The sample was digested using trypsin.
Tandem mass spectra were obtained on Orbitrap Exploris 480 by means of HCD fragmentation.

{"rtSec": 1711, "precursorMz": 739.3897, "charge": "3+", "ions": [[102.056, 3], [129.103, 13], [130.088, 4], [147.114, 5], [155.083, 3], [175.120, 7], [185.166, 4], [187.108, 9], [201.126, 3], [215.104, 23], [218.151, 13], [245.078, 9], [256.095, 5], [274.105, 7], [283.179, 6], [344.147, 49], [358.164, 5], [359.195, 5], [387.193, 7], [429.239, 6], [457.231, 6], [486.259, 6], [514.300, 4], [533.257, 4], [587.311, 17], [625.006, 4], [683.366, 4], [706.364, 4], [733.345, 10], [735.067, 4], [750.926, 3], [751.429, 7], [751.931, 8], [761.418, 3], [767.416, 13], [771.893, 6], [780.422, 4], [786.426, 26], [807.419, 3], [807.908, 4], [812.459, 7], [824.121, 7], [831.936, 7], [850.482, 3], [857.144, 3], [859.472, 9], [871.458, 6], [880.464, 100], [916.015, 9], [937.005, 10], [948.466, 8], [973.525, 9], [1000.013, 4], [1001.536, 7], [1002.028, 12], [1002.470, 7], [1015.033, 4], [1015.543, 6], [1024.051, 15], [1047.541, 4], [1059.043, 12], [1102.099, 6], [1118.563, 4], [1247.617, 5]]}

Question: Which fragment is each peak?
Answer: y1 +K (147.114) | y2 +A (218.151) | y5 +AED (533.257) | y7 +AE (733.345) | y9 +SK (948.466) | y10 +V (1047.541) | y11 +A (1118.563) | y12 +E (1247.617) | y16^2 (831.936) | y17^2 +P (880.464) | y18^2 +L (937.005) | y18^3 (625.006) | y19^2 +E (1001.536) | y20^2 +D (1059.043) | y20^3 (706.364) | b2 +VD (215.104) | b3 +E (344.147) | b4 +L (457.231) | b19^2 (1000.013) | y1-18 (129.103) | y1-17 (130.088) | y2-17 (201.126) | y7-18^2 (358.164) | y17-18^2 (871.458) | a2 (187.108) | a4 (429.239) | internal DE (245.078) | internal EAVS (387.193) | imm. E (102.056)

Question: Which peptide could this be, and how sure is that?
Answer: VDELPSSIKEAVSKAEAEDAK 0.99